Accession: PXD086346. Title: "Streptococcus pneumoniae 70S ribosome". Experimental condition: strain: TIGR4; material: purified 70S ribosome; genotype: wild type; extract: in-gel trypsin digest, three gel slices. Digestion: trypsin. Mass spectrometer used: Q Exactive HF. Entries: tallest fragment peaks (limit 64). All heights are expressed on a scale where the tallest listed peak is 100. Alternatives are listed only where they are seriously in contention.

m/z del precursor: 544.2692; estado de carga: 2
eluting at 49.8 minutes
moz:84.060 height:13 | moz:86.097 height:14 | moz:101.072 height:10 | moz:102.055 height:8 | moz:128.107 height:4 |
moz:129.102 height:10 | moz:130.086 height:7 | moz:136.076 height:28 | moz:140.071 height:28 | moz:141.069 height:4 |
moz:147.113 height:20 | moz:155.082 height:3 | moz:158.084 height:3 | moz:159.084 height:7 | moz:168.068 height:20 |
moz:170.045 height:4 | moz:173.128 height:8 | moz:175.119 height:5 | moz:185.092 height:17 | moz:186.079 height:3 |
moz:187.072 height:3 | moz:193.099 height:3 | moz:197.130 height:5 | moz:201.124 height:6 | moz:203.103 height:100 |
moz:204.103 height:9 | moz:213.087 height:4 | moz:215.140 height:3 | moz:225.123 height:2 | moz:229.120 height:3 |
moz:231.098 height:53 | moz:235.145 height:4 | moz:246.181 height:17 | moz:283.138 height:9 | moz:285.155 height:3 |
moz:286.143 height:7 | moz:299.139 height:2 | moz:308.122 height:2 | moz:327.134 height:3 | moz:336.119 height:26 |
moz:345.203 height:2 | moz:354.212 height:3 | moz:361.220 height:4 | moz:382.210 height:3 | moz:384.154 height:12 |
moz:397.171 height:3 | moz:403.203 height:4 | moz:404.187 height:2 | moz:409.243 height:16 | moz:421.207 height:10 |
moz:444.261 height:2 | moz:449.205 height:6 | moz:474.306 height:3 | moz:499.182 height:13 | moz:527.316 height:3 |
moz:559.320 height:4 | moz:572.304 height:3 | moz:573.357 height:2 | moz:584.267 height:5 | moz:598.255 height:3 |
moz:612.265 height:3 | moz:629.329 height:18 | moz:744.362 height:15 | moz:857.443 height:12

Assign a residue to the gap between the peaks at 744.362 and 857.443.
Taking the difference yields 113.081, in agreement with leucine or isoleucine (L/I), residue mass 113.084.

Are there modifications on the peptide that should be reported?
No, none.

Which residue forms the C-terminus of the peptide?
Lysine, K.

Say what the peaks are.
147.113	y1 +K
246.181	y2 +V
409.243	y3 +Y
572.304	y4 +Y
629.329	y5 +G
744.362	y6 +D
857.443	y7 +L
231.098	b2 +TE
129.102	y1-H2O
130.086	y1-NH3
213.087	b2-H2O
203.103	a2
201.124	int(LD-CO)
229.120	int(LD)
299.139	int(YY-CO)
327.134	int(YY)
336.119	int(DGY)
384.154	int(GYY)
449.205	int(LDGY)
499.182	int(DGYY)
86.097	L/I immonium
102.055	E immonium
136.076	Y immonium

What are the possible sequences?
TELDGYYVK [99%]

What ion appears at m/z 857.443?
m/z 857.443 represents y7, namely the last 7 residues (LDGYYVK), charge 1+.